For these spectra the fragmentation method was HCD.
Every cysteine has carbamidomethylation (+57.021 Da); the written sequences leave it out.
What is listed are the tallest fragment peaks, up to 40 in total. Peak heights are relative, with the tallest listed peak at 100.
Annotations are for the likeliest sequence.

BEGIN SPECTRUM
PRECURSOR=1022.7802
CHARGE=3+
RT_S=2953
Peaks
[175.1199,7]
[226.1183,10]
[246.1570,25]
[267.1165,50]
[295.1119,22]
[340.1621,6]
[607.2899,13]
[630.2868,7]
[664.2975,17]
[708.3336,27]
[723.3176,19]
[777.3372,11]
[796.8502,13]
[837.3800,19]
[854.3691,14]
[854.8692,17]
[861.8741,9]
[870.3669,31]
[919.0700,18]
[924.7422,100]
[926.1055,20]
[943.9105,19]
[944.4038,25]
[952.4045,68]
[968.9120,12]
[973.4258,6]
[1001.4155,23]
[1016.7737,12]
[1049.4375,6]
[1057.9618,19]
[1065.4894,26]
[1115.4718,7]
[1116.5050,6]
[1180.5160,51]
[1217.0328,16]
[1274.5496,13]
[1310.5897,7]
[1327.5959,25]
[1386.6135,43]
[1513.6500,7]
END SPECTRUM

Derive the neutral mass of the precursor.
3065.319 Da = 3 × (m/z − 1.00728).

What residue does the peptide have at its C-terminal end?
R (arginine).

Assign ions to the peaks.
175.1199	y1
226.1183	int(PQ)
246.1570	y2
267.1165	a2
295.1119	b2
340.1621	int(PQN)
607.2899	y5
664.2975	y11^2
708.3336	y6
777.3372	b13^2
796.8502	b14-H2O^2
837.3800	y7
870.3669	b15^2
924.7422	y24^3
943.9105	b16^2
944.4038	b16^2 13C
952.4045	y8
1001.4155	b17^2
1016.7737	precursor-H2O^3
1049.4375	b18-NH3^2
1057.9618	b18^2
1065.4894	y9
1115.4718	b19^2
1180.5160	y10
1217.0328	y21^2
1310.5897	b11
1327.5959	y11
1386.6135	y24^2
1513.6500	y13

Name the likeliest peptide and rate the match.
{"MYPQNPDHVLDQDGEFDLDETM(ox)DVAR": "secure, 99%"}